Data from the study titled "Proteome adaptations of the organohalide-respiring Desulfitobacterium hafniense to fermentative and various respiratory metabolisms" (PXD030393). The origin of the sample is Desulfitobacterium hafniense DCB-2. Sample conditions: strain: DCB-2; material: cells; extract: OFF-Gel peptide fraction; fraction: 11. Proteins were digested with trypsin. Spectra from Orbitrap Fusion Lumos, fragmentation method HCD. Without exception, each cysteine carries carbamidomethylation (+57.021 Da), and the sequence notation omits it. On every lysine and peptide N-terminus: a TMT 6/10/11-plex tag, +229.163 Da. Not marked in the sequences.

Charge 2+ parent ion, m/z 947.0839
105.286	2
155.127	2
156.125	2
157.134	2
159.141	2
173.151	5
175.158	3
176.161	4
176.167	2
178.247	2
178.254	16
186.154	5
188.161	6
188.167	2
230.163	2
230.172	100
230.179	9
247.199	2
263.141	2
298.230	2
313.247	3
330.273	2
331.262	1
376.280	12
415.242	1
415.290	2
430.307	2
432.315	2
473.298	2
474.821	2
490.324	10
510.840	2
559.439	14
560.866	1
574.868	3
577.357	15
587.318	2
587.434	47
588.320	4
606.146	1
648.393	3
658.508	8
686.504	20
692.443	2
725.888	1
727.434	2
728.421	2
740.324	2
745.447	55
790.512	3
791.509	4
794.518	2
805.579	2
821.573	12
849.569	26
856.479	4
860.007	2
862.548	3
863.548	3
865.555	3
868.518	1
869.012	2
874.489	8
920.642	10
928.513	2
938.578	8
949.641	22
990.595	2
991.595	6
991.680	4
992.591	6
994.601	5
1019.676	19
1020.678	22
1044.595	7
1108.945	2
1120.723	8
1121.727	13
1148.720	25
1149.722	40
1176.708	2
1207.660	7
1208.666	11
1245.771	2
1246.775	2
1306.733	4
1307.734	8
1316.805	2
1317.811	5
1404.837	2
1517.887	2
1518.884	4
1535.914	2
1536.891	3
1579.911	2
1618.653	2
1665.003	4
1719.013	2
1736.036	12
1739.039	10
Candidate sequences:
1. KVYVAEPASNK [0.99]
Share of listed intensity explained: 60% | Cleavages seen: 9 of 10 | Order not shown by the fragments: V4-A5
Labelled peaks: 376.280 -> y1+ | 490.324 -> y2+ | 577.357 -> y3+ | 648.393 -> y4+ | 745.447 -> y5+ | 874.489 -> y6+ | 1044.595 -> y8+ | 1207.660 -> y9+ | 1306.733 -> y10+ | 587.434 -> b1+ | 686.504 -> b2+ | 849.569 -> b3+ | 1019.676 -> b5+ | 1148.720 -> b6+ | 574.868 -> b6++ | 1245.771 -> b7+ | 1316.805 -> b8+ | 1517.887 -> b10+ | 473.298 -> y2-NH3+ | 727.434 -> y5-H2O+ | 728.421 -> y5-NH3+ | 856.479 -> y6-H2O+ | 559.439 -> a1+ | 658.508 -> a2+ | 821.573 -> a3+ | 991.680 -> a5+ | 1120.723 -> a6+ | 938.578 -> prec-NH3++ | 263.141 -> int. VY | 230.172 -> tag ion | 1020.678 -> b5+ 13C | 1246.775 -> b7+ 13C